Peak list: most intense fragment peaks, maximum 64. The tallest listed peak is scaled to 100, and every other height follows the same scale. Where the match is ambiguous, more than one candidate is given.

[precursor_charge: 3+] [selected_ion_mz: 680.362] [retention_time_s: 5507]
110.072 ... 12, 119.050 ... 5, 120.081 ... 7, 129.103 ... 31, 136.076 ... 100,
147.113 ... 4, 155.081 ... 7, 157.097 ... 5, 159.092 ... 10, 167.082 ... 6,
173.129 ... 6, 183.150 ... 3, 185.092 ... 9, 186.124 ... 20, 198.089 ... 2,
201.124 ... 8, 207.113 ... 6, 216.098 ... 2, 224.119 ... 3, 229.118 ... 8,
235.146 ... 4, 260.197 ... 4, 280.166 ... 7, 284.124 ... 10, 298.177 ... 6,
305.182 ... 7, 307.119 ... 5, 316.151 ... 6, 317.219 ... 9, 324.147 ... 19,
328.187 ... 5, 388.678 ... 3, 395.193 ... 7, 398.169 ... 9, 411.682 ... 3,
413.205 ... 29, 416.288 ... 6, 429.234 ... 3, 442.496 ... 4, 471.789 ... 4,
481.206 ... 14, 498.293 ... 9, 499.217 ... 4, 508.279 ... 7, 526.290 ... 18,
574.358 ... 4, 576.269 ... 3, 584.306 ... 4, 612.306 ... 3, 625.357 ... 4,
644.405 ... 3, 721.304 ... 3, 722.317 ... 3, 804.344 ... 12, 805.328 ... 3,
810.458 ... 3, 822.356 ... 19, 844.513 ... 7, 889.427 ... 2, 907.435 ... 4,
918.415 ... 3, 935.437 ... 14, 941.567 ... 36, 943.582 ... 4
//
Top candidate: WHPGENTLYPSIDLVGKI
Confidence in the match: confident
Not ruled out: none in contention
PTMs: none; Formula: C95H143N23O27; Monoisotopic mass: 2038.0524 Da; Share of listed intensity explained: 80%; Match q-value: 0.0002; From protein: Alkyl hydroperoxide reductase C (HMPREF9195_01666, A0AA87TEP1); Order taken from the database: W1-H2, P3-N6, S11-I12, D13-L14, K17-I18
Ion assignments: [(260.197, "y2"), (317.219, "y3"), (416.288, "y4"), (644.405, "y6"), (844.513, "y8"), (941.567, "y9"), (324.147, "b2"), (721.304, "b6"), (822.356, "b7"), (411.682, "b7++"), (935.437, "b8"), (804.344, "b7-H2O"), (805.328, "b7-NH3"), (918.415, "b8-NH3"), (129.103, "int(VG-CO)"), (155.081, "int(PG)"), (157.097, "int(VG)"), (167.082, "int(PS-H2O)"), (173.129, "int(SI-CO)"), (185.092, "int(PS)"), (186.124, "int(GK)"), (198.089, "int(NT-H2O)"), (201.124, "int(SI)"), (216.098, "int(NT)"), (229.118, "int(ID)"), (280.166, "int(PSI-H2O)"), (284.124, "int(PGE)"), (298.177, "int(PSI)"), (316.151, "int(SID)"), (328.187, "int(DLV)"), (398.169, "int(PGEN)"), (413.205, "int(PSID)"), (429.234, "int(SIDL)"), (499.217, "int(PGENT)"), (526.290, "int(PSIDL)"), (625.357, "int(PSIDLV)"), (110.072, "Imm-H"), (136.076, "Imm-Y"), (159.092, "Imm-W")]

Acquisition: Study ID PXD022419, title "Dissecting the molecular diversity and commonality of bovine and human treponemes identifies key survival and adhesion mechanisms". Sample details: organism: Treponema sp. T19; material: cell pellet. Proteins were subjected to digestion with trypsin. The data come from Q Exactive.